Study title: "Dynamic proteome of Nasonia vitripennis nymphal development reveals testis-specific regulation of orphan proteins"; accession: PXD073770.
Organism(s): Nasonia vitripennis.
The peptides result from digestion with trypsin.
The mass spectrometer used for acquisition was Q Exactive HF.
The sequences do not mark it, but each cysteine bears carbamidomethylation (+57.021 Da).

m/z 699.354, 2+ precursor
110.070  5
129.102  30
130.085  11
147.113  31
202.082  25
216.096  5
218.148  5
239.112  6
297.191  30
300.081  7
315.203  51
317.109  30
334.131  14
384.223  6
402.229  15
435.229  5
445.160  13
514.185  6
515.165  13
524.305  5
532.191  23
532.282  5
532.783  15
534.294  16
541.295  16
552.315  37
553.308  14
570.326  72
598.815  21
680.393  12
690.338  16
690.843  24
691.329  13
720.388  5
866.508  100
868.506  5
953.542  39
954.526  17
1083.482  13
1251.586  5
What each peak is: 129.102 y1-H2O; 130.085 y1-NH3; 147.113 y1; 202.082 b2; 216.096 int(QS); 218.148 y2; 297.191 y3-H2O; 300.081 b3-NH3; 315.203 y3; 317.109 b3; 384.223 y4-H2O; 402.229 y4; 445.160 b4; 514.185 b5-H2O; 515.165 b5-NH3; 532.191 b5; 532.783 y11-NH3²⁺; 541.295 y11²⁺; 552.315 y6-H2O; 553.308 y6-NH3; 570.326 y6; 598.815 y12²⁺; 690.338 precursor-H2O²⁺; 690.843 precursor-NH3²⁺; 866.508 y9; 953.542 y10; 1251.586 b13
Leading candidate: SNDQSPAKPASPAK
Probability: 99%
Calculated mass: 1396.6947 Da; Cleavages seen: 9 of 13; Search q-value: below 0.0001; Species: Nasonia vitripennis; Observed mass: 1396.693 Da; Stretches of unproven order: S1-N2, P6-K8, P9-A10